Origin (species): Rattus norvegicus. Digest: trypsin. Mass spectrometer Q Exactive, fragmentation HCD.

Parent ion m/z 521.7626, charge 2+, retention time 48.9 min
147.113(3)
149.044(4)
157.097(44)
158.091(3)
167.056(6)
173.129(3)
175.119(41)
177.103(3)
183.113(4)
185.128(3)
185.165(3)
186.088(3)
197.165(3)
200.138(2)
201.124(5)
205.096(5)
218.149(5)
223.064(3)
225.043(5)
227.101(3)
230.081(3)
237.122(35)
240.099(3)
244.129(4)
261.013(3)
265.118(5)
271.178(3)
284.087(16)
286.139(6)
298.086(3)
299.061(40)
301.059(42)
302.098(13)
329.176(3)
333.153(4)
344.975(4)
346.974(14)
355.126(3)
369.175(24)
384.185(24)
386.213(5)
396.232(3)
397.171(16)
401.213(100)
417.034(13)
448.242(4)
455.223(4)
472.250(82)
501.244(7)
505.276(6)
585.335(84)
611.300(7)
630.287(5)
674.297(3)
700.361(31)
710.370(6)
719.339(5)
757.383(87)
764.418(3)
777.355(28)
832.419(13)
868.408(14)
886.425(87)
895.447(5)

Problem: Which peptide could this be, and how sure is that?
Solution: GVEGDLAPER 99%

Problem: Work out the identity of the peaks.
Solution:
175.119  y1 +R
401.213  y3 +PE
472.250  y4 +A
585.335  y5 +L
700.361  y6 +D
757.383  y7 +G
886.425  y8 +E
157.097  b2 +GV
286.139  b3 +E
868.408  b9
158.091  y1-17
384.185  y3-17
455.223  y4-17
185.128  int(LA)
227.101  int(PE)
284.087  int(EGD-18)
302.098  int(EGD)